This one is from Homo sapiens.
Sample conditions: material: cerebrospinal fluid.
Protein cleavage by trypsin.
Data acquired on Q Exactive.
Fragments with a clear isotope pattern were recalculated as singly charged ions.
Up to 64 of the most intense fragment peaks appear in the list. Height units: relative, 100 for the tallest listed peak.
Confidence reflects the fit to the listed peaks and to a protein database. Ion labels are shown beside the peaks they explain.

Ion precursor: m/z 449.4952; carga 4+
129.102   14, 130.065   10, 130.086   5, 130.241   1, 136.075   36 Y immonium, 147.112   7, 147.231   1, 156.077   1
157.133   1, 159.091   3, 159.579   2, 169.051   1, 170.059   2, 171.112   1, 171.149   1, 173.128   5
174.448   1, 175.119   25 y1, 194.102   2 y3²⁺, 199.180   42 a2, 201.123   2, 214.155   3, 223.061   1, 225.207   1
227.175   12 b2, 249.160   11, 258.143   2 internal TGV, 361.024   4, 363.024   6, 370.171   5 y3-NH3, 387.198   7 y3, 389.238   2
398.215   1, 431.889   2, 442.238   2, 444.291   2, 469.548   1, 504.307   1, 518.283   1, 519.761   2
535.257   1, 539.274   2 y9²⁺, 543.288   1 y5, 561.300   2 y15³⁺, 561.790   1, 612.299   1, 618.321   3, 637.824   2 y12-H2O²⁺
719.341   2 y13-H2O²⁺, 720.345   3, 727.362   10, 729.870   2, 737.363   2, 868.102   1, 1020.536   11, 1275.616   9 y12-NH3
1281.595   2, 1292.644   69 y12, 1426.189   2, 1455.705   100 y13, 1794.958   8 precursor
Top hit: LLIYGASNRYTGVPDR (good, 90%)
Modifications: none | Monoisotopic mass: 1793.9424 Da | Precursor mass error: +5.2 ppm | Explained intensity: 70%